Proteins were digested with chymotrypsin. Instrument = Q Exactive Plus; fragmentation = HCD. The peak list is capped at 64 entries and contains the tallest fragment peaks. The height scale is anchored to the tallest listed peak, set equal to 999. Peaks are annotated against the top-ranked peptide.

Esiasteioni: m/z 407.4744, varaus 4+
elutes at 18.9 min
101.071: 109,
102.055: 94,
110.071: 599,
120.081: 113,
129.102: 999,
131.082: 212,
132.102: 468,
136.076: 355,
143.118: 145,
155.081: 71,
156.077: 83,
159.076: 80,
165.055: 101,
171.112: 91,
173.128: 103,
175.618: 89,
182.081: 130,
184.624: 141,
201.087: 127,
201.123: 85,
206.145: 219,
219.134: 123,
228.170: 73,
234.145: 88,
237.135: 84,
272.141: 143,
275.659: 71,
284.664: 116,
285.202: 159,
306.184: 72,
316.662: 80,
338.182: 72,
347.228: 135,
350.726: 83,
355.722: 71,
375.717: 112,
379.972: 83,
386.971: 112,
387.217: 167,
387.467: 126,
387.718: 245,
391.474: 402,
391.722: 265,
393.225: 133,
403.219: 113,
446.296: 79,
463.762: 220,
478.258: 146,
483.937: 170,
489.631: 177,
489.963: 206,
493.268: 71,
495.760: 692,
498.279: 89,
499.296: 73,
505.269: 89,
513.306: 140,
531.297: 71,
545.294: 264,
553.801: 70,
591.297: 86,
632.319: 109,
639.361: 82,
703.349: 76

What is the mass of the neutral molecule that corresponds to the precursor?
Subtract 1.00728 from the m/z and multiply the result by 4: 1625.868 Da.

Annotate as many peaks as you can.
y1 +L at 132.102; y2 +S at 219.134; y3 +K at 347.228; y4 +V at 446.296; y9(2+) at 498.279; b2 +RK at 285.202; b5 +M[Oxidation]AE at 632.319; b5(2+) at 316.662; b6 +A at 703.349; b10(2+) at 591.297; y2-18 at 201.123; y10-18(2+) at 553.801; p-64(4+) at 391.474; p-17(4+) at 403.219; imm Q at 101.071; imm E at 102.055; imm H at 110.071; p-64(4+) isotope at 391.722

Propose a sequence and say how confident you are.
RKM[Oxidation]AEAVQNHVKSL
Estimated confidence: 0.99